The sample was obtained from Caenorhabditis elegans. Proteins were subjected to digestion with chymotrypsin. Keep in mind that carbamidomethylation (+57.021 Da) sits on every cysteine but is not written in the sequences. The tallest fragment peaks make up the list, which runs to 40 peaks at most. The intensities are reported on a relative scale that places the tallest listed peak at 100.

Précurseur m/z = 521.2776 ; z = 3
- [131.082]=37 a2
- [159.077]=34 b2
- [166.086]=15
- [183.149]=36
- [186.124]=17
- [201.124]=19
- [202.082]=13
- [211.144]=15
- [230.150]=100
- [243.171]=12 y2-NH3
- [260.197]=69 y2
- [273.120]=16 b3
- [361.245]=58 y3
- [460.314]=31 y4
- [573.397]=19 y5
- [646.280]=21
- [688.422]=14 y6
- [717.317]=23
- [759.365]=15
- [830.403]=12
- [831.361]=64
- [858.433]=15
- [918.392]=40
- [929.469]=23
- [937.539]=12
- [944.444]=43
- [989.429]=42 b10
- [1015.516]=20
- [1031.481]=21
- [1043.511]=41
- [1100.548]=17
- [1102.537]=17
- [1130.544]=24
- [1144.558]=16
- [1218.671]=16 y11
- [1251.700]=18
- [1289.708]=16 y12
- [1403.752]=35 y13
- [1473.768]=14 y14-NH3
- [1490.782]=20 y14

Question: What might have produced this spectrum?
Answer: ASNAARDSTDLVTKL - almost certain, 99%

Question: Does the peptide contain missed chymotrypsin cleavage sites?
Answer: It contains 1, located after L11.

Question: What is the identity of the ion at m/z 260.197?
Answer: Ion y2 is the peak at m/z 260.197: the last 2 residues (KL), charge 1+.

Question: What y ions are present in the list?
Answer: y2, y3, y4, y5, y6, y11, y12, y13 and y14.